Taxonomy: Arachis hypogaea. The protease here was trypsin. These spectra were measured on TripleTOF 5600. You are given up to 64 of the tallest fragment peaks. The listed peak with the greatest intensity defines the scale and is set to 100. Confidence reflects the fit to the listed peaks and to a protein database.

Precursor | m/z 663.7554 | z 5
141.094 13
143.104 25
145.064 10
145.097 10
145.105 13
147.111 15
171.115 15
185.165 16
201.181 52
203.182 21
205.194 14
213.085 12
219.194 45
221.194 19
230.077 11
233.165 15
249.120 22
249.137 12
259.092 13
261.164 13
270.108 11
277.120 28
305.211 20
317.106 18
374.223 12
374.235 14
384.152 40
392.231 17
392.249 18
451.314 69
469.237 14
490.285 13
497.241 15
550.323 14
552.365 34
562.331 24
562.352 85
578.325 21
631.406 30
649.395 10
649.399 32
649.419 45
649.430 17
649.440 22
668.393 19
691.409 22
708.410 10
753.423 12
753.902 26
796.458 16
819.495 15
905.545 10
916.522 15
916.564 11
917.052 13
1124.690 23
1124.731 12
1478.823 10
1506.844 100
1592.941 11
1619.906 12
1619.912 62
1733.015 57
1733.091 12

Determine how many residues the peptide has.
22 residues in total.

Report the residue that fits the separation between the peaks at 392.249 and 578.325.
The gap comes to 186.076. The residue that fits is tryptophan (W), residue mass 186.079.

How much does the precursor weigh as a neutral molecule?
Subtract 1.00728 from the m/z and multiply the result by 5: 3313.741 Da.

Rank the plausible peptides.
(itraq8)-SWLK(itraq8)PDGNILVLFEESGGDPTK(itraq8)
Match probability: 0.99

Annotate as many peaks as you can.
{"1506.844": "b8", "562.352": "b4++", "451.314": "y1", "1619.912": "b9", "1733.015": "b10", "649.419": "y3", "384.152": "internal PDGN", "552.365": "y2", "631.406": "y3-H2O", "277.120": "internal FE", "691.409": "b3", "249.120": "internal FE-CO", "578.325": "b2", "305.211": "whole tag", "668.393": "b6++", "392.249": "b1", "317.106": "internal SGGD", "550.323": "a2", "259.092": "internal EE", "213.085": "internal PD", "916.564": "b11++", "230.077": "internal GGD", "270.108": "internal PDG"}

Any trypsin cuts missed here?
No.